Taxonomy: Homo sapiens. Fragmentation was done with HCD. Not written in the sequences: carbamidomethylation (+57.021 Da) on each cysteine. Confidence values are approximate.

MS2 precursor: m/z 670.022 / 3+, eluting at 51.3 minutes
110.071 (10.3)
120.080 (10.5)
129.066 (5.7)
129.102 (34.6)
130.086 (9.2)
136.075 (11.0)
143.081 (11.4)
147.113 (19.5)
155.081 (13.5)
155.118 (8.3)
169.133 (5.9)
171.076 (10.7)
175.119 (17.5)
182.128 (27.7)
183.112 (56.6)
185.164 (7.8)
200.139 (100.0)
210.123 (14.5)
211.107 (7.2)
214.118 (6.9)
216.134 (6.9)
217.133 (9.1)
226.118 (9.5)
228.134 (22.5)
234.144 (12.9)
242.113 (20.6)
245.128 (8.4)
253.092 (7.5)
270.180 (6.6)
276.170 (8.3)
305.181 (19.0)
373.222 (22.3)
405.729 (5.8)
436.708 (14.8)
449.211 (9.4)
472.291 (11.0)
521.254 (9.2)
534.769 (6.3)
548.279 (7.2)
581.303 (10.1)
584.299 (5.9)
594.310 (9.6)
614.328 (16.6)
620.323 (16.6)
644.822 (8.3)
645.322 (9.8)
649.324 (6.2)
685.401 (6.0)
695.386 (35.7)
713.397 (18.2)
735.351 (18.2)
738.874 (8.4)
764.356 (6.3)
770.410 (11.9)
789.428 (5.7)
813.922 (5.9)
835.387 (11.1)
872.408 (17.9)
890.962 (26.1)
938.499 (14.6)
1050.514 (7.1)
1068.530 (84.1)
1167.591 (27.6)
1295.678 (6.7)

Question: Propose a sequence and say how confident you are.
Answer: QVPGSPFKVPVHDVTDASK
Certainty: 0.99

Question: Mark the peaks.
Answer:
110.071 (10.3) immonium H
120.080 (10.5) immonium F
129.066 (5.7) ?
129.102 (34.6) y1-H2O+
130.086 (9.2) y1-NH3+
136.075 (11.0) ?
143.081 (11.4) ?
147.113 (19.5) y1+
155.081 (13.5) internal PG
155.118 (8.3) ?
169.133 (5.9) ?
171.076 (10.7) ?
175.119 (17.5) ?
182.128 (27.7) ?
183.112 (56.6) ?
185.164 (7.8) ?
200.139 (100.0) a2+
210.123 (14.5) b2-H2O+
211.107 (7.2) b2-NH3+
214.118 (6.9) ?
216.134 (6.9) y2-H2O+
217.133 (9.1) internal PF-CO
226.118 (9.5) ?
228.134 (22.5) b2+
234.144 (12.9) y2+
242.113 (20.6) internal PGS
245.128 (8.4) internal PF
253.092 (7.5) internal HD
270.180 (6.6) ?
276.170 (8.3) internal FK
305.181 (19.0) y3+
373.222 (22.3) internal PFK
405.729 (5.8) ?
436.708 (14.8) y8++
449.211 (9.4) internal PVHD
472.291 (11.0) internal PFKV
521.254 (9.2) y5+
534.769 (6.3) y10++
548.279 (7.2) b6-H2O+
581.303 (10.1) ?
584.299 (5.9) y11++
594.310 (9.6) y17+++
614.328 (16.6) internal PGSPFK
620.323 (16.6) y6+
644.822 (8.3) ?
645.322 (9.8) ?
649.324 (6.2) internal PVHDVT
685.401 (6.0) ?
695.386 (35.7) ?
713.397 (18.2) ?
735.351 (18.2) y7+
738.874 (8.4) ?
764.356 (6.3) ?
770.410 (11.9) y14++
789.428 (5.7) ?
813.922 (5.9) y15++
835.387 (11.1) ?
872.408 (17.9) y8+
890.962 (26.1) y17++
938.499 (14.6) ?
1050.514 (7.1) y10-H2O+
1068.530 (84.1) y10+
1167.591 (27.6) y11+
1295.678 (6.7) ?